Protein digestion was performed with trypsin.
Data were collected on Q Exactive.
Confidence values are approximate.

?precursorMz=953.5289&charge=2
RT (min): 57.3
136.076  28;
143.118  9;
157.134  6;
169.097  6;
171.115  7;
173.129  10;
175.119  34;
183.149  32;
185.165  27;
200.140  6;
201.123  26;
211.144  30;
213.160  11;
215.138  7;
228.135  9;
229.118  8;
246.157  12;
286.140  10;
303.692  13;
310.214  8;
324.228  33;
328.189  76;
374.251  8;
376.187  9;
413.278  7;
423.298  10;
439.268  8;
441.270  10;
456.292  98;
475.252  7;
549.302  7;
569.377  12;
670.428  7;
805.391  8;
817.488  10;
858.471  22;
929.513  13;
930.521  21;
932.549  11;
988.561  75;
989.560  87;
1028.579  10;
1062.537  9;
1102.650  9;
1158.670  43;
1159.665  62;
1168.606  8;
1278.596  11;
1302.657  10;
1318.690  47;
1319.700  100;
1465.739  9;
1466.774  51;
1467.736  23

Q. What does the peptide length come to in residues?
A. The peptide is 17 residues long.

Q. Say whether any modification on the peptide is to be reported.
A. Yes - carbamidomethylation on C6.

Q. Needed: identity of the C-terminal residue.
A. R, arginine.

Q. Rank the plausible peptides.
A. VLDLFC(+57.02)GIGNFTLPLAR (fairly confident, 90%)

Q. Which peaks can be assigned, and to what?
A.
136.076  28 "?";
143.118  9 "?";
157.134  6 "?";
169.097  6 "?";
171.115  7 "?";
173.129  10 "?";
175.119  34 "y1";
183.149  32 "?";
185.165  27 "a2";
200.140  6 "?";
201.123  26 "?";
211.144  30 "?";
213.160  11 "b2";
215.138  7 "?";
228.135  9 "internal GIG";
229.118  8 "?";
246.157  12 "y2";
286.140  10 "?";
303.692  13 "?";
310.214  8 "?";
324.228  33 "internal LPL";
328.189  76 "b3";
374.251  8 "?";
376.187  9 "internal DLF";
413.278  7 "a4";
423.298  10 "?";
439.268  8 "y4-NH3";
441.270  10 "b4";
456.292  98 "y4";
475.252  7 "?";
549.302  7 "?";
569.377  12 "y5";
670.428  7 "y6";
805.391  8 "b7";
817.488  10 "y7";
858.471  22 "?";
929.513  13 "?";
930.521  21 "?";
932.549  11 "?";
988.561  75 "y9";
989.560  87 "y9 M+1";
1028.579  10 "?";
1062.537  9 "?";
1102.650  9 "?";
1158.670  43 "y11";
1159.665  62 "y11 M+1";
1168.606  8 "?";
1278.596  11 "?";
1302.657  10 "?";
1318.690  47 "y12";
1319.700  100 "?";
1465.739  9 "y13";
1466.774  51 "?";
1467.736  23 "?"

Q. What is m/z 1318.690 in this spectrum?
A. m/z: 1318.690 | Ion: y12 | Description: the last 12 residues (CGIGNFTLPLAR), charge 1+

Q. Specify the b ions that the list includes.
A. b2, b3, b4 and b7.